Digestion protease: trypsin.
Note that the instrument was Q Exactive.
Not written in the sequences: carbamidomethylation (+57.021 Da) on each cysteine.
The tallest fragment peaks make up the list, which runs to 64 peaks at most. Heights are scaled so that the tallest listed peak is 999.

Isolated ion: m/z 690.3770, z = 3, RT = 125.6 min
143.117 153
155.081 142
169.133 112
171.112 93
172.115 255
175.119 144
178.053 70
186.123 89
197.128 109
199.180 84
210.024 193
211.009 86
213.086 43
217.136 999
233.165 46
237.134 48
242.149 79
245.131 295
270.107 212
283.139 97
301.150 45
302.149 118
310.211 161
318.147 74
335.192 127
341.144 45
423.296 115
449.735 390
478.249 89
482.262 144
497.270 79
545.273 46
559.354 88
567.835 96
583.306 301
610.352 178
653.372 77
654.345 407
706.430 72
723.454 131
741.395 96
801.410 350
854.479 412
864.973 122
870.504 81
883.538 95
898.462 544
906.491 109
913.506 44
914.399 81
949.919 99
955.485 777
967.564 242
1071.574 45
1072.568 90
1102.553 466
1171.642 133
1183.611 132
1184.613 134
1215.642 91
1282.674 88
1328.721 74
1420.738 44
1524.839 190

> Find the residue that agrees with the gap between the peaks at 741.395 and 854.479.
Gap 113.084: leucine or isoleucine (L/I), residue mass 113.084.

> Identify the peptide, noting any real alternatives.
MIDGKPVLLFGPFATFSTK, probability 99%

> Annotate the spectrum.
155.081 -> internal-GP | 169.133 -> internal-PV-CO | 186.123 -> internal-GK | 197.128 -> internal-PV | 217.136 -> a2 | 245.131 -> b2 | 301.150 -> internal-DGK | 302.149 -> internal-FGP | 310.211 -> internal-PVL | 335.192 -> y3 | 423.296 -> internal-PVLL | 449.735 -> y8++ | 478.249 -> y9++ | 482.262 -> y4 | 545.273 -> b5 | 583.306 -> y5 | 654.345 -> y6 | 741.395 -> b7 | 801.410 -> y7 | 854.479 -> b8 | 898.462 -> y8 | 955.485 -> y9 | 967.564 -> b9 | 1102.553 -> y10 | 1171.642 -> b11 | 1215.642 -> y11 | 1328.721 -> y12 | 1524.839 -> y14

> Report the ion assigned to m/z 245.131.
The m/z 245.131 peak is b2, meaning the first 2 residues (MI), charge 1+.

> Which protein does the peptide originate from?
Probable malate:quinone oxidoreductase 1 (mqo1, Q9HYF4), residues 328 to 346.